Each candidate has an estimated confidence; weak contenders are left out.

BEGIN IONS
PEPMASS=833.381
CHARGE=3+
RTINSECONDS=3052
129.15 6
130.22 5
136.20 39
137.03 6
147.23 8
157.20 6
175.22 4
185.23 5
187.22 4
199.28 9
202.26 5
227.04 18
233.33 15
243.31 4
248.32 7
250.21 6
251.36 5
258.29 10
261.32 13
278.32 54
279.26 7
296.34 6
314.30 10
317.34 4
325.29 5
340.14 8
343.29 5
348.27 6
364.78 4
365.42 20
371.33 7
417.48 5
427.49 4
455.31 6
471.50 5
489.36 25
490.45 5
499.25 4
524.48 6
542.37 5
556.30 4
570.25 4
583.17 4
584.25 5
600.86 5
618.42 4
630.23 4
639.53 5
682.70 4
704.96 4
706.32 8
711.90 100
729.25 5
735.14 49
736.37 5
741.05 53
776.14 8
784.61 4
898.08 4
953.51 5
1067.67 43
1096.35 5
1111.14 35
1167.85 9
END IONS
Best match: not identified

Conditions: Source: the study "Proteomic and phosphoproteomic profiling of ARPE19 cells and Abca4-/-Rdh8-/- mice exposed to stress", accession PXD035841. The study covers Homo sapiens and Mus musculus. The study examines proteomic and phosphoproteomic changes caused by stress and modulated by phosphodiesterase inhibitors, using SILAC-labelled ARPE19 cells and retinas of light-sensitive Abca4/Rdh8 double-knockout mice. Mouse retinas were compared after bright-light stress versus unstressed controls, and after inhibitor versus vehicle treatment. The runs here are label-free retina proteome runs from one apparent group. The sample: genotype: Abca4-/-Rdh8-/- double knockout; material: retina. Enzymatic digestion was performed using trypsin. For these measurements the instrument was Orbitrap Fusion Lumos and fragmentation was done by HCD. The fragment scans are low resolution (about ±0.5 m/z).